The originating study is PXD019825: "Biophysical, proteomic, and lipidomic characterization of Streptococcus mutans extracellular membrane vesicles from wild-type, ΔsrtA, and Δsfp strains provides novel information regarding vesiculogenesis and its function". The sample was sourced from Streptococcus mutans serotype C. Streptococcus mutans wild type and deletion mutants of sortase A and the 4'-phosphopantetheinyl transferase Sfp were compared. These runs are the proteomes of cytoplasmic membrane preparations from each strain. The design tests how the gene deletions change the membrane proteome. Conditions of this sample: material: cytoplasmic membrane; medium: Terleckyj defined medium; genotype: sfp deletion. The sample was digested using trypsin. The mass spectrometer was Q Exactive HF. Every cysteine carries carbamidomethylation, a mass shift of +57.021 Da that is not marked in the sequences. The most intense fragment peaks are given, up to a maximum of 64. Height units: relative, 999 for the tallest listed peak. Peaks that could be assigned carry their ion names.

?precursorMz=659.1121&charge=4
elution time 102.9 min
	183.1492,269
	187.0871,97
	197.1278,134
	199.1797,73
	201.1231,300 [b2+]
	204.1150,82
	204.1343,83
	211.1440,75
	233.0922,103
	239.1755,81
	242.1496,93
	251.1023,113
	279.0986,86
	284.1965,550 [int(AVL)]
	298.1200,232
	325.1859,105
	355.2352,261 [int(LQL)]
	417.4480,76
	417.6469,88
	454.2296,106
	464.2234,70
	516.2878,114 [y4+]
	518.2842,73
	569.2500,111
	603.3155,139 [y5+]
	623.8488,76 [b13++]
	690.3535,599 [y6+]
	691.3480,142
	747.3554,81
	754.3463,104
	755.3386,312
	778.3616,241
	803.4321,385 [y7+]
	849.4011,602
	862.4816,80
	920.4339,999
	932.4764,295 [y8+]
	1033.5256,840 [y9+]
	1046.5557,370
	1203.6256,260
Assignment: SLGGAVLHPTIEALQLTEISSLNNR
Conf.: 0.90
Modifications: none | Chemical formula: C114H193N33O38 | Theoretical neutral mass: 2632.4184 Da | Precursor mass error: +0.3 ppm | Share of listed intensity explained: 40% | Bonds covered: 8 of 24 | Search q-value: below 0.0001 | Precursor neutral mass: 2632.419 Da | Residues the ladder does not order: S1-L2, G3-A13, L14-L16, L22-R25